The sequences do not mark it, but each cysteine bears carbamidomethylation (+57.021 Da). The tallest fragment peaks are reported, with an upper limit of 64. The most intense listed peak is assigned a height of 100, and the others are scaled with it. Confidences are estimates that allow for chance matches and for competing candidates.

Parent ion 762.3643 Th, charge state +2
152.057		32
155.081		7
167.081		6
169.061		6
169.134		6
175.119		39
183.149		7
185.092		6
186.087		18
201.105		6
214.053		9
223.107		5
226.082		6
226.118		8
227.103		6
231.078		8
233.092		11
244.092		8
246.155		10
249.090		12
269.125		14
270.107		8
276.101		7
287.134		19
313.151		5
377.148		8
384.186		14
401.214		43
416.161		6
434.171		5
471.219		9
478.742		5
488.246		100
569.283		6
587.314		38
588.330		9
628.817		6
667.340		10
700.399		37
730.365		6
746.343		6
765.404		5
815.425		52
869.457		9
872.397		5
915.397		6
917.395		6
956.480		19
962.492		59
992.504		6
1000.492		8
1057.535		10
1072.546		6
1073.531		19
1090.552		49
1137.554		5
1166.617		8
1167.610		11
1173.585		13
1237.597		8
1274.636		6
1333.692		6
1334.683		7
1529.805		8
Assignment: ANTM[Oxidation]QFDLVSPER, probability 0.99
Theoretical neutral mass: 1522.7086 Da
Error: +3.6 ppm
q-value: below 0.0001
Source protein: ATP synthase epsilon chain (atpC, Q5LNP2)
Taxon: Ruegeria pomeroyi
Precursor neutral mass: 1522.714 Da
Residues the ladder does not order: A1-N2, P11-E12
Peak annotations:
175.119 y1
401.214 y3
488.246 y4
587.314 y5
700.399 y6
815.425 y7
962.492 y8
1090.552 y9
1237.597 y10
186.087 b2
287.134 b3
434.171 b4
384.186 y3-NH3
471.219 y4-NH3
1072.546 y9-H2O
1073.531 y9-NH3
1173.585 y10-CH4SO
1274.636 y11-CH4SO
169.061 b2-NH3
269.125 b3-H2O
270.107 b3-NH3
416.161 b4-H2O
730.365 p-CH4SO^2
167.081 int SP-H2O
185.092 int SP
227.103 int PE
231.078 int TM[Oxidation]-H2O
249.090 int TM[Oxidation]
276.101 int M[Oxidation]Q
377.148 int TM[Oxidation]Q
Probably mixed in: YSEPMGATVQGPDGKPVPVHMGSHGIGVSR, 4+, precursor 762.63. Ions: y9 869.457, y10 1000.492, y11 1137.554, y15 1529.805

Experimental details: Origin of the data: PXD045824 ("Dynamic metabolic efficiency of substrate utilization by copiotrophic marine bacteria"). Species listed for the study: Alteromonas macleodii and Ruegeria pomeroyi DSS-3. Recorded for this sample: strain: DSS-3; material: cells; medium: glucose + acetate. The sample was digested using trypsin. Acquisition instrument: Orbitrap Fusion.